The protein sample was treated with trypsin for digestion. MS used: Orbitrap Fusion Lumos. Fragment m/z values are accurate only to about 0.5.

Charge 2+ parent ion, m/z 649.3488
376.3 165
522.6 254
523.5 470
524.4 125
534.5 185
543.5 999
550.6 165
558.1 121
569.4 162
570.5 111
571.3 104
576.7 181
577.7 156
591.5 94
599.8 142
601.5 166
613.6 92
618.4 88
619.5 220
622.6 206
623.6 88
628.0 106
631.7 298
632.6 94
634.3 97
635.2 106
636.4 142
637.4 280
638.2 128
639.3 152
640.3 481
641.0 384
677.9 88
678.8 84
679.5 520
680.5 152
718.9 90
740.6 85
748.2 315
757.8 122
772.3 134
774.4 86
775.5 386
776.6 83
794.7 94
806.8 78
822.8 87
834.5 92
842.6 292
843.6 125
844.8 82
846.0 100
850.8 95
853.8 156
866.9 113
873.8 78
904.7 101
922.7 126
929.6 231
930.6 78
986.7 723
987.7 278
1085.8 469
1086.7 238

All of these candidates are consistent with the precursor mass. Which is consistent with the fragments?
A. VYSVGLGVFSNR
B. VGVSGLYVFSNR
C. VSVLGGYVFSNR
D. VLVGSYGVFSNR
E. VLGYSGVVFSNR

D (VLVGSYGVFSNR).

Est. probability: 99%
Interpreted peaks:
| m/z | ion |
|---|---|
| 376.3 | y3 |
| 523.5 | y4 |
| 524.4 | y4 iso1 |
| 543.5 | y10^2 |
| 601.5 | b6-H2O |
| 619.5 | b6 |
| 622.6 | y5 |
| 623.6 | y5 iso1 |
| 640.3 | parent-H2O^2 |
| 679.5 | y6 |
| 680.5 | y6 iso1 |
| 775.5 | b8 |
| 776.6 | b8 iso1 |
| 842.6 | y7 |
| 843.6 | y7 iso1 |
| 904.7 | b9-H2O |
| 922.7 | b9 |
| 929.6 | y8 |
| 930.6 | y8 iso1 |
| 986.7 | y9 |
| 987.7 | y9 iso1 |
| 1085.8 | y10 |
| 1086.7 | y10 iso1 |